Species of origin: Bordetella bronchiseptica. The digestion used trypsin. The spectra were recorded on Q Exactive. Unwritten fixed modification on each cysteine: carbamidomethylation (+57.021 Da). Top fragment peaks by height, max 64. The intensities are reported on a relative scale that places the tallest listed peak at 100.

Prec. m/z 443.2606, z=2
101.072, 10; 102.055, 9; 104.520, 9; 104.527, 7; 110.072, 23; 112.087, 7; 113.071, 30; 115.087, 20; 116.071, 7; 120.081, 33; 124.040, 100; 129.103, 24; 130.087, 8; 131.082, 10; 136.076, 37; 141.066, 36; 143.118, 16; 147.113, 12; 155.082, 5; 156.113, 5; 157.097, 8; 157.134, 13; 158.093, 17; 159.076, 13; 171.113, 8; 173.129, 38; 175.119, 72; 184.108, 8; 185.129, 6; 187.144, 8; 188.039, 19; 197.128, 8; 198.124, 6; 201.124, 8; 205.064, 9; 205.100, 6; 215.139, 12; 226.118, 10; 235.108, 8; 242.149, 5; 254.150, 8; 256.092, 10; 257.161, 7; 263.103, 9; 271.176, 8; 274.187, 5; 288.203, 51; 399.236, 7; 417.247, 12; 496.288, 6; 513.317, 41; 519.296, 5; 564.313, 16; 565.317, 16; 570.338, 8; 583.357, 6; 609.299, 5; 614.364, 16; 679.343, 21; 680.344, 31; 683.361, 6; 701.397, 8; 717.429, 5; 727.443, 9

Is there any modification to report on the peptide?
No, none.

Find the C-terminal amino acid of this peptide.
R = arginine.

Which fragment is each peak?
175.119 y1 +R | 288.203 y2 +L | 513.317 y4 +PQ | 257.161 y4++ | 614.364 y5 +T | 727.443 y6 +L | 159.076 b2 +AS | 158.093 y1-NH3 | 271.176 y2-NH3 | 399.236 y3-NH3 | 496.288 y4-NH3 | 141.066 b2-H2O | 254.150 b3-H2O | 131.082 a2 | 101.072 immonium Q | 112.087 immonium R-NH3

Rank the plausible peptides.
ASLTPQLR
Confidence: high

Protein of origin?
Phosphoribosylformylglycinamidine synthase (purL, A0ABR4RA34), residues 839 to 846.

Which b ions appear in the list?
b2.